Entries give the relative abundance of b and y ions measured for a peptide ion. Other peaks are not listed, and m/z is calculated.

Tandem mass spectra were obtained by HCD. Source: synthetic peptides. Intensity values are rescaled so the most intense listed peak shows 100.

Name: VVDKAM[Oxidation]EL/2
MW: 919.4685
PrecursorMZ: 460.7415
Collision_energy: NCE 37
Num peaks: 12
132.102 53 y1
199.144 59 b2
261.145 12 y2
314.171 8 b3
330.673 3 b6^2
408.180 65 y3
479.217 23 y4
513.303 25 b5
607.312 38 y5
660.339 16 b6
722.339 100 y6
821.407 39 y7

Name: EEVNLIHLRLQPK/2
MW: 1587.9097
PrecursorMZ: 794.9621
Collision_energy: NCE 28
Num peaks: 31
147.113 7 y1
244.166 100 y2
259.092 23 b2
358.161 5 b3
372.224 4 y3
446.280 4 y7^2
472.204 14 b4
485.308 8 y4
502.822 6 y8^2
552.812 6 b9^2
559.364 7 y9^2
585.288 31 b5
609.354 9 b10^2
616.385 23 y10^2
641.409 24 y5
665.919 47 y11^2
673.383 62 b11^2
698.372 9 b6
721.909 13 b12^2
730.441 10 y12^2
754.493 29 y6
835.431 17 b7
891.552 87 y7
948.515 9 b8
1004.636 45 y8
1104.616 7 b9
1117.720 16 y9
1217.700 11 b10
1231.763 14 y10
1330.832 6 y11
1345.759 79 b11

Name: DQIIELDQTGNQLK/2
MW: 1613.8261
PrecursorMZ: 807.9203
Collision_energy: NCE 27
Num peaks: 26
147.113 6 y1
244.093 100 b2
260.197 6 y2
357.177 73 b3
388.255 3 y3
470.261 17 b4
502.298 5 y4
559.320 14 y5
573.293 1 y10^2
599.304 17 b5
629.836 2 y11^2
660.367 14 y6
686.378 2 y12^2
712.388 6 b6
788.426 12 y7
827.415 2 b7
903.453 38 y8
955.473 1 b8
1016.537 36 y9
1056.521 2 b9
1113.542 1 b10
1145.580 63 y10
1258.664 51 y11
1355.644 2 b12
1371.748 12 y12
1468.728 1 b13

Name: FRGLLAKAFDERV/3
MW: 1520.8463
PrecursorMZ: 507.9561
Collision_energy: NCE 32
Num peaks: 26
118.086 1 y1
274.187 9 y2
294.187 1 b5^2
329.705 1 b6^2
333.166 4 y5^2
361.198 1 b3
368.685 2 y6^2
393.753 4 b7^2
403.230 78 y3
429.271 53 b8^2
432.732 15 y7^2
468.251 3 y8^2
474.282 19 b4
502.806 5 b9^2
518.257 36 y4
524.793 1 y9^2
560.319 17 b10^2
587.366 48 b5
609.846 4 y11^2
658.404 99 b6
665.325 74 y5
736.362 100 y6
786.498 20 b7
857.536 2 b8
864.457 11 y7
935.495 4 y8

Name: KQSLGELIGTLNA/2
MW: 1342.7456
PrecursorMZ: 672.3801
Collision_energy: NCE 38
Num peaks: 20
204.098 88 y2
257.161 15 b2
317.182 13 y3
322.174 3 b6^2
344.193 10 b3
378.716 9 b7^2
418.230 1 y4
435.258 3 b8^2
463.769 3 b9^2
475.251 2 y5
514.293 12 b10^2
514.298 12 b5
588.335 1 y6
643.341 49 b6
756.425 100 b7
869.509 39 b8
926.531 20 b9
1000.567 2 y10
1027.578 21 b10
1140.662 4 b11

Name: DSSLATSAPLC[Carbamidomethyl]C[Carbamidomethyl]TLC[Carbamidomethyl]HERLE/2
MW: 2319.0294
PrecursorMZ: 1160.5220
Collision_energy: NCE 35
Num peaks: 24
203.066 9 b2
290.098 38 b3
403.182 31 b4
417.246 39 y3
474.219 32 b5
546.288 30 y4
575.267 10 b6
683.347 44 y5
689.289 28 y10^2
745.831 13 y11^2
794.357 100 y12^2
829.876 25 y13^2
830.389 9 b9
843.378 53 y6
873.392 9 y14^2
923.916 9 y15^2
956.462 22 y7
1015.976 4 y17^2
1057.510 26 y8
1217.540 33 y9
1377.571 25 y10
1490.655 4 y11
1587.708 35 y12
1658.745 4 y13

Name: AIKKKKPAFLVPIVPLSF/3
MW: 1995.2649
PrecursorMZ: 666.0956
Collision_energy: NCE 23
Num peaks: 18
166.086 9 y1
185.128 1 b2
253.118 19 y2
366.202 1 y3
463.255 33 y4
562.324 1 y5
563.379 1 b10^2
569.413 1 b5
612.913 6 b11^2
661.440 1 b12^2
697.508 1 b6
717.982 7 b13^2
767.516 100 b14^2
772.460 1 y7
816.042 1 b15^2
872.584 27 b16^2
916.100 8 b17^2
1224.819 1 b11

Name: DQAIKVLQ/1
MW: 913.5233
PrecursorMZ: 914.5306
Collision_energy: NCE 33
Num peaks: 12
147.076 5 y1
244.093 39 b2
260.160 6 y2
315.130 100 b3
428.214 26 b4
487.324 14 y4
556.309 3 b5
600.408 3 y5
655.377 34 b6
671.445 1 y6
768.461 9 b7
799.504 1 y7